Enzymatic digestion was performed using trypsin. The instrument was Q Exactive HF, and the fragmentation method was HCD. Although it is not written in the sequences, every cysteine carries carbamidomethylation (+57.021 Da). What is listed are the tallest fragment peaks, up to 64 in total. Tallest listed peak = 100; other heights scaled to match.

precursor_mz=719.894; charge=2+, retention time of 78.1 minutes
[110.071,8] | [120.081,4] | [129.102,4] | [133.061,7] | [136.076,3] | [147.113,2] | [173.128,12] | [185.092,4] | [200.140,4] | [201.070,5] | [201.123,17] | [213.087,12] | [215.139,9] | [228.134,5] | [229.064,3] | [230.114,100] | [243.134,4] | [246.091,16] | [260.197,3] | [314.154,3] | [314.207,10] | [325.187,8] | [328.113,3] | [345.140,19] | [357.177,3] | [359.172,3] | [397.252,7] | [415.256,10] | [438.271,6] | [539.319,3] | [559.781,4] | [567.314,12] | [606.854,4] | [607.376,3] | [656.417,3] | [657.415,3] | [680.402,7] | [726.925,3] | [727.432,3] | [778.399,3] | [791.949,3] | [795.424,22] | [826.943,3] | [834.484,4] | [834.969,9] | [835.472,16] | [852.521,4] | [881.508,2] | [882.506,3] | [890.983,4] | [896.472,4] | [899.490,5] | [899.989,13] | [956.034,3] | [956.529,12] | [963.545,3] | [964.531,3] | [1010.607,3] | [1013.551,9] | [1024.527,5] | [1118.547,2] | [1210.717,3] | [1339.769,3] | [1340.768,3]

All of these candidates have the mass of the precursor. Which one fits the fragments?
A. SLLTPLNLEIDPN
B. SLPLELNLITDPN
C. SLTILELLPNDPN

A = SLLTPLNLEIDPN. Matched fragment ions of the b and y series: 8 for A, 5 for B and 6 for C.

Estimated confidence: 99%
Peak identities: y1 = 133.061, y2 = 230.114, y3 = 345.140, y9 = 1024.527, b2 = 201.123, b3 = 314.207, b4 = 415.256, b8 = 852.521, y2-NH3 = 213.087, y3-NH3 = 328.113, b6-H2O = 607.376, b9-H2O = 963.545, b9-NH3 = 964.531, a2 = 173.128, int(LN-CO) = 200.140, int(LT) = 215.139, int(LN) = 228.134, int(LE) = 243.134, int(PLN) = 325.187, int(NLE) = 357.177, int(PLNL) = 438.271, int(PLNLE) = 567.314, int(PLNLEI) = 680.402